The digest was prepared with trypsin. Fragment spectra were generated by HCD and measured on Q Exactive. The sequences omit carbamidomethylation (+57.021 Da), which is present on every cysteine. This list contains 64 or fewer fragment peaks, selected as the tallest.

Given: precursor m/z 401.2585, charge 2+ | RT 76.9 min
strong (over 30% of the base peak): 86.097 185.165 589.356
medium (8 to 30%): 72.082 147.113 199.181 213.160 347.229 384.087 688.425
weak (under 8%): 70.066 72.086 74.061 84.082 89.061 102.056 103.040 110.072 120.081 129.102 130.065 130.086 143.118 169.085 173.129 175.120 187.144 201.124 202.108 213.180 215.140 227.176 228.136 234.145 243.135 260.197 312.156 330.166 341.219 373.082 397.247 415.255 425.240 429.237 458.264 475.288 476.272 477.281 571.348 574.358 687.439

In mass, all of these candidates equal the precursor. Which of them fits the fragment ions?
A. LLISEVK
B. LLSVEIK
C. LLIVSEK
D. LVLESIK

Option D. b and y ions matched to peaks: 3 for A, 4 for B, 3 for C and 7 for D.

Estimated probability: 99%
Peak annotations: 72.082 imm V, 84.082 imm K-17, 86.097 imm L/I, 102.056 imm E, 129.102 y1-18, 130.086 y1-17, 147.113 y1, 173.129 int SI-28, 185.165 a2, 201.124 int SI, 213.160 b2, 215.140 int LE-28, 243.135 int LE, 260.197 y2, 312.156 int LES-18, 330.166 int LES, 347.229 y3, 429.237 int VLES, 458.264 y4-18, 476.272 y4, 571.348 y5-18, 589.356 y5, 688.425 y6